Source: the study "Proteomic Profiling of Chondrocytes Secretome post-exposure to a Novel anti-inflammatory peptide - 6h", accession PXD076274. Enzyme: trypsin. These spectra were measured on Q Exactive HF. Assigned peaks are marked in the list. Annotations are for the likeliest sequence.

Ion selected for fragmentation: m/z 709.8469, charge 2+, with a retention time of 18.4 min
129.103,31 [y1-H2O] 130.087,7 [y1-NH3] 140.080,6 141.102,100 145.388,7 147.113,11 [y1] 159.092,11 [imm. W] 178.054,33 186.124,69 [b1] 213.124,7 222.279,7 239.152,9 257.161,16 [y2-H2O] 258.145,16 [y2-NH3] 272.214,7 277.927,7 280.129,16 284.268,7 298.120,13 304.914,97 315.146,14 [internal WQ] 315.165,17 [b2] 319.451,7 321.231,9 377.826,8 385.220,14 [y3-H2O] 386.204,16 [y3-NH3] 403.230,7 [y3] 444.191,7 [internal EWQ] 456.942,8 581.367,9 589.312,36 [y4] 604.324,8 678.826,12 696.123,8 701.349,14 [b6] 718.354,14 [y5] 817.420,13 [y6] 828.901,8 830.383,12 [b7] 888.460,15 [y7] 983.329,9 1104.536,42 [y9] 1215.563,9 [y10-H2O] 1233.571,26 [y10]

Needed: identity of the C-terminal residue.
K, that is, lysine.

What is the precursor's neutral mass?
Taking the proton mass 1.00728 off the m/z and then multiplying by 2 gives 1417.679 Da.

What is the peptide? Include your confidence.
[Carbamidomethyl]-KESEAVEWQQK (fairly high)

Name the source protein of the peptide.
Moesin (MSN, P26038), residues 438 to 448.

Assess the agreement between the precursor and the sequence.
Theory gives m/z 709.8492; the error is then -3.2 ppm.

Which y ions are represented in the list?
y1, y3, y4, y5, y6, y7, y9 and y10.